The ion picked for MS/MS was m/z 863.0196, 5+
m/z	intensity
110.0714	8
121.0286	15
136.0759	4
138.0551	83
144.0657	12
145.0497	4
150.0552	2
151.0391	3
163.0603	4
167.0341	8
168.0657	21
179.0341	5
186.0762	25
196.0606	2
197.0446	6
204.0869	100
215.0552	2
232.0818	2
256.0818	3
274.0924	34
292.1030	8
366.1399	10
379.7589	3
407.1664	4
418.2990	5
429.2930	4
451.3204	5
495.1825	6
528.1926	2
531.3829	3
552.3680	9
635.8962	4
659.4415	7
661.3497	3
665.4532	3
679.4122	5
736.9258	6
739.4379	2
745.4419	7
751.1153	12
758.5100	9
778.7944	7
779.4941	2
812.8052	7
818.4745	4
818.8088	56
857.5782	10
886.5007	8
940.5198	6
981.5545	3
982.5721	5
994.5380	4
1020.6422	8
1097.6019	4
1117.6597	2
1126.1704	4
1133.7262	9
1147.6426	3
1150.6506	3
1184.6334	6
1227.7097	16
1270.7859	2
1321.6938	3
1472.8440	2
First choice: no confident match

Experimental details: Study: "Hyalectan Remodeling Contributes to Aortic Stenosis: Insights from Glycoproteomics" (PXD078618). Species: Homo sapiens. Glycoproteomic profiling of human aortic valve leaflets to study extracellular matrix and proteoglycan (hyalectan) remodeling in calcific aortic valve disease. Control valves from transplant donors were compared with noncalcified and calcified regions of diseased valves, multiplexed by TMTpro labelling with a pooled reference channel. Guanidine HCl extracts of valve leaflets; reduction, alkylation, trypsin/LysC digestion, C18 cleanup, TMTpro 16plex labelling, HILIC-Z glycopeptide enrichment into 16 fractions; nanoLC C18 on Orbitrap Ascend with HCD-alt-EThcD. The proteins had been digested by trypsin. Instrument: Orbitrap Ascend (fragmentation by HCD).